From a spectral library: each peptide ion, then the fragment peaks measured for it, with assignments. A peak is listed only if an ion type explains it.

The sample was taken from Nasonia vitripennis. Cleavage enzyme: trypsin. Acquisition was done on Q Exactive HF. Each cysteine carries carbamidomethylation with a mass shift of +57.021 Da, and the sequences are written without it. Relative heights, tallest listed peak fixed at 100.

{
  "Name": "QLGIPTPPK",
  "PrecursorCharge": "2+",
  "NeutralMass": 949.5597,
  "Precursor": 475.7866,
  "peaks": [[70.066, 17, "imm P"], [84.045, 6, "imm Q-NH3"], [84.081, 14, "imm K-NH3"], [86.097, 100, "imm L/I"], [101.071, 4, "a1"], [129.102, 24, "y1-H2O"], [130.086, 8, "y1-NH3"], [143.117, 11, "internal LG-CO"], [147.112, 16, "y1"], [171.112, 4, "internal LG"], [214.154, 8, "a2"], [242.149, 4, "b2"], [244.164, 6, "y2"], [341.217, 34, "y3"], [394.245, 5, "b4-H2O"], [466.780, 9, "parent-H2O++"], [521.307, 5, "y5-H2O"], [539.318, 12, "y5"], [709.424, 6, "y7"]]
}
ID confidence: almost certain, 99%

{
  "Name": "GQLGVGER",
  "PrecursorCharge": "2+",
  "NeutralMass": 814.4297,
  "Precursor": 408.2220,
  "peaks": [[72.081, 28, "imm V"], [86.097, 100, "imm L/I"], [101.071, 4, "imm Q"], [169.060, 17, "b2-NH3"], [175.119, 40, "y1"], [186.087, 43, "b2"], [361.181, 19, "y3"], [460.247, 6, "y4"], [517.273, 33, "y5"], [630.354, 14, "y6"]]
}
ID confidence: almost certain, 98%

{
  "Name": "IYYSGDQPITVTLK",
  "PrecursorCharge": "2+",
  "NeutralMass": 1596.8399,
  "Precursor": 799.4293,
  "peaks": [[129.102, 9, "y1-H2O"], [130.086, 4, "y1-NH3"], [136.076, 97, "imm Y"], [147.113, 10, "y1"], [223.107, 8, "internal YS-CO"], [249.159, 100, "a2"], [251.101, 11, "internal YS"], [260.085, 3, "internal SGD"], [260.197, 6, "y2"], [277.154, 71, "b2"], [299.138, 17, "internal YY-CO"], [327.133, 4, "internal YY"], [361.244, 22, "y3"], [388.146, 6, "internal SGDQ"], [414.164, 4, "internal YYS"], [423.150, 11, "internal YSGD"], [440.221, 5, "b3"], [460.313, 8, "y4"], [561.360, 23, "y5"], [661.346, 4, "y12++"], [771.497, 62, "y7"], [881.536, 5, "y8-H2O"], [882.534, 14, "y8-NH3"], [1071.602, 34, "y10"], [1158.634, 53, "y11"], [1303.676, 4, "y12-H2O"], [1321.697, 45, "y12"], [1484.752, 5, "y13"]]
}
ID confidence: almost certain, 99%

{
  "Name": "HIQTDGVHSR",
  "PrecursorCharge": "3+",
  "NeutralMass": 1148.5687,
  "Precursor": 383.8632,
  "peaks": [[84.045, 4, "imm Q-NH3"], [86.097, 32, "imm L/I"], [88.040, 6, "imm D"], [110.071, 100, "imm H"], [175.119, 19, "y1"], [200.108, 45, "y3++"], [209.140, 14, "internal VH-CO"], [223.156, 33, "a2"], [237.135, 14, "internal VH"], [242.149, 6, "internal IQ"], [251.150, 22, "b2"], [262.150, 24, "y2"], [278.153, 17, "y5++"], [361.198, 9, "b3-H2O"], [399.210, 53, "y3"], [441.215, 16, "y8-H2O++"], [441.708, 14, "y8-NH3++"], [555.302, 13, "y5"], [652.311, 11, "b6"], [670.322, 8, "y6"], [771.371, 11, "y7"]]
}
ID confidence: almost certain, 99%